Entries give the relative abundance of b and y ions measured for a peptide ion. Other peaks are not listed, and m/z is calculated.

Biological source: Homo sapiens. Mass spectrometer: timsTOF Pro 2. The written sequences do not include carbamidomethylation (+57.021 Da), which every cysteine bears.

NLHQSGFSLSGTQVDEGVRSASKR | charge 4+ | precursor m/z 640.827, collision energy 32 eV
| 430.757 | 0.19 | y8^2;
| 548.315 | 0.19 | y5;
| 552.791 | 0.17 | y10^2;
| 580.284 | 0.20 | b5;
| 602.326 | 0.29 | y11^2;
| 637.305 | 0.17 | b6;
| 666.355 | 0.23 | y12^2;
| 716.879 | 0.16 | y13^2;
| 745.390 | 0.41 | y14^2;
| 784.374 | 0.12 | b7;
| 788.906 | 1.00 | y15^2;
| 845.448 | 0.17 | y16^2;
| 860.506 | 0.18 | y8;
| 871.406 | 0.18 | b8;
| 888.964 | 0.27 | y17^2;
| 984.490 | 0.11 | b9;
| 989.549 | 0.15 | y9;
| 1071.522 | 0.14 | b10

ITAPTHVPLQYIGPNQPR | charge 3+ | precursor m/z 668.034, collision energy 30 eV
| 272.172 | 0.26 | y2;
| 334.677 | 0.56 | y6^2;
| 514.273 | 0.22 | y4;
| 529.803 | 0.34 | b10^2;
| 611.326 | 0.33 | y5;
| 611.335 | 0.64 | b11^2;
| 621.336 | 0.18 | b6;
| 668.347 | 1.00 | y6;
| 696.388 | 0.28 | b13^2;
| 720.404 | 0.20 | b7;
| 781.432 | 0.31 | y7;
| 858.963 | 0.18 | y15^2;
| 865.965 | 0.32 | b16^2;
| 894.481 | 0.35 | y16^2;
| 930.541 | 0.05 | b9;
| 944.495 | 0.19 | y8;
| 945.005 | 0.18 | y17^2;
| 1058.599 | 0.37 | b10;
| 1072.553 | 0.16 | y9;
| 1185.637 | 0.09 | y10;
| 1221.663 | 0.04 | b11;
| 1282.690 | 0.15 | y11;
| 1334.747 | 0.04 | b12

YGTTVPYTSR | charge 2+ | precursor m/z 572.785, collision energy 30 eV
| 221.092 | 0.11 | b2;
| 322.140 | 0.16 | b3;
| 423.187 | 0.11 | b4;
| 522.256 | 0.08 | b5;
| 526.262 | 0.09 | y4;
| 619.309 | 0.06 | b6;
| 623.315 | 1.00 | y5;
| 722.383 | 0.26 | y6;
| 823.431 | 0.34 | y7;
| 883.420 | 0.14 | b8;
| 924.479 | 0.04 | y8;
| 981.500 | 0.19 | y9

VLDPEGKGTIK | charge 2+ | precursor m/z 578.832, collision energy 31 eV
| 328.187 | 0.43 | b3;
| 418.266 | 0.79 | y4;
| 554.282 | 0.25 | b5;
| 603.382 | 0.36 | y6;
| 732.425 | 0.53 | y7;
| 796.420 | 0.25 | b8;
| 829.478 | 0.95 | y8;
| 897.468 | 0.30 | b9;
| 944.505 | 1.00 | y9;
| 1057.589 | 0.23 | y10

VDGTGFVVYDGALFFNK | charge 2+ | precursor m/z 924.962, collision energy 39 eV
| 408.224 | 0.30 | y3;
| 430.193 | 0.30 | b5;
| 555.293 | 0.64 | y4;
| 577.262 | 0.28 | b6;
| 668.377 | 0.36 | y5;
| 676.330 | 0.36 | b7;
| 739.414 | 0.16 | y6;
| 775.398 | 0.14 | b8;
| 796.435 | 0.27 | y7;
| 911.462 | 0.35 | y8;
| 938.462 | 0.47 | b9;
| 1074.526 | 0.14 | y9;
| 1173.594 | 0.25 | y10;
| 1272.662 | 1.00 | y11;
| 1294.631 | 0.18 | b13;
| 1419.731 | 0.15 | y12;
| 1634.821 | 0.16 | y15

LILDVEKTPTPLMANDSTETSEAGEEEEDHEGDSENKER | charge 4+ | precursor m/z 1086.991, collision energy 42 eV
| 227.175 | 0.79 | b2;
| 467.715 | 0.93 | y8^2;
| 554.355 | 0.64 | b5;
| 660.892 | 0.35 | b12^2;
| 683.397 | 0.74 | b6;
| 726.413 | 0.26 | b13^2;
| 761.931 | 0.54 | b14^2;
| 811.492 | 0.47 | b7;
| 818.953 | 1.00 | b15^2;
| 876.466 | 0.87 | b16^2;
| 912.540 | 0.54 | b8;
| 970.506 | 0.70 | b18^2;
| 980.394 | 0.87 | y17^2;
| 1035.027 | 0.22 | b19^2;
| 1044.915 | 0.62 | y18^2;
| 1085.551 | 1.00 | b20^2;
| 1088.431 | 0.63 | y19^2;
| 1110.641 | 0.89 | b10;
| 1138.955 | 0.62 | y20^2;
| 1254.000 | 0.29 | y22^2;
| 1297.516 | 0.45 | y23^2;
| 1412.051 | 0.76 | y25^2;
| 1447.569 | 0.53 | y26^2;
| 1451.818 | 0.55 | b13

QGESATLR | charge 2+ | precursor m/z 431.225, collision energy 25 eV
| 288.203 | 0.19 | y2;
| 315.130 | 0.14 | b3;
| 389.251 | 0.57 | y3;
| 402.162 | 0.12 | b4;
| 460.288 | 0.33 | y4;
| 547.320 | 1.00 | y5;
| 676.362 | 0.29 | y6;
| 687.331 | 0.11 | b7;
| 733.384 | 0.71 | y7

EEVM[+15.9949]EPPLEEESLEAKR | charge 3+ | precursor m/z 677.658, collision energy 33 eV
| 259.092 | 0.13 | b2;
| 481.251 | 0.26 | y8^2;
| 503.294 | 0.34 | y4;
| 505.196 | 0.14 | b4;
| 616.378 | 0.16 | y5;
| 634.239 | 0.09 | b5;
| 650.841 | 0.24 | y11^2;
| 699.367 | 1.00 | y12^2;
| 703.410 | 0.28 | y6;
| 731.292 | 0.17 | b6;
| 763.888 | 0.34 | y13^2;
| 828.344 | 0.16 | b7;
| 832.452 | 0.15 | y7;
| 837.406 | 0.19 | y14^2;
| 886.940 | 0.04 | y15^2;
| 941.428 | 0.17 | b8;
| 961.495 | 0.18 | y8;
| 1090.537 | 0.16 | y9;
| 1199.514 | 0.03 | b10;
| 1203.622 | 0.25 | y10;
| 1397.727 | 0.13 | y12

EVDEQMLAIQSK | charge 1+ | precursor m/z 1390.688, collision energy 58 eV
| 362.203 | 0.60 | y3;
| 475.287 | 0.68 | y4;
| 546.325 | 0.59 | y5;
| 659.409 | 0.74 | y6;
| 732.287 | 0.84 | b6;
| 790.449 | 0.47 | y7;
| 845.371 | 0.68 | b7;
| 916.408 | 1.00 | b8;
| 918.508 | 0.33 | y8;
| 1029.492 | 0.43 | b9;
| 1047.550 | 0.14 | y9;
| 1157.551 | 0.15 | b10;
| 1244.583 | 0.72 | b11

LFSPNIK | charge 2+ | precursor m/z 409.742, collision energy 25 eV
| 260.197 | 0.06 | y2;
| 261.160 | 0.07 | b2;
| 348.192 | 0.08 | b3;
| 374.240 | 0.14 | y3;
| 471.293 | 0.09 | y4;
| 558.325 | 0.04 | y5;
| 559.287 | 0.28 | b5;
| 672.372 | 0.05 | b6;
| 705.393 | 1.00 | y6

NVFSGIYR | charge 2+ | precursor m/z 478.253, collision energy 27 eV
| 214.119 | 0.02 | b2;
| 338.182 | 0.04 | y2;
| 361.187 | 0.05 | b3;
| 448.219 | 0.01 | b4;
| 451.266 | 0.03 | y3;
| 505.241 | 0.02 | b5;
| 508.288 | 0.13 | y4;
| 595.320 | 0.31 | y5;
| 742.388 | 1.00 | y6;
| 841.457 | 0.03 | y7

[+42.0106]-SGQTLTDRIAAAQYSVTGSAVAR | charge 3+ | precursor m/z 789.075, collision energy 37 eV
| 315.130 | 0.23 | b3;
| 345.224 | 0.22 | y3;
| 416.178 | 0.28 | b4;
| 416.262 | 0.28 | y4;
| 424.235 | 0.49 | y9^2;
| 503.294 | 0.31 | y5;
| 505.767 | 0.33 | y10^2;
| 507.764 | 0.21 | b9^2;
| 529.262 | 0.29 | b5;
| 543.283 | 0.42 | b10^2;
| 560.315 | 0.27 | y6;
| 569.796 | 0.32 | y11^2;
| 578.801 | 0.34 | b11^2;
| 605.315 | 0.25 | y12^2;
| 614.320 | 0.22 | b12^2;
| 630.309 | 0.15 | b6;
| 661.363 | 1.00 | y7;
| 678.349 | 0.13 | b13^2;
| 759.881 | 0.19 | b14^2;
| 760.431 | 0.46 | y8;
| 803.397 | 0.21 | b15^2;
| 810.944 | 0.50 | y16^2;
| 847.463 | 0.33 | y9;
| 868.458 | 0.22 | y17^2;
| 901.437 | 0.05 | b8;
| 903.455 | 0.12 | b17^2;
| 918.982 | 0.36 | y18^2;
| 975.524 | 0.21 | y19^2;
| 1010.527 | 0.29 | y10;
| 1014.521 | 0.17 | b9;
| 1026.048 | 0.29 | y20^2;
| 1060.535 | 0.23 | b21^2;
| 1085.559 | 0.14 | b10;
| 1138.585 | 0.17 | y11;
| 1156.596 | 0.40 | b11;
| 1209.622 | 0.19 | y12;
| 1227.633 | 0.22 | b12;
| 1355.691 | 0.19 | b13;
| 1518.755 | 0.14 | b14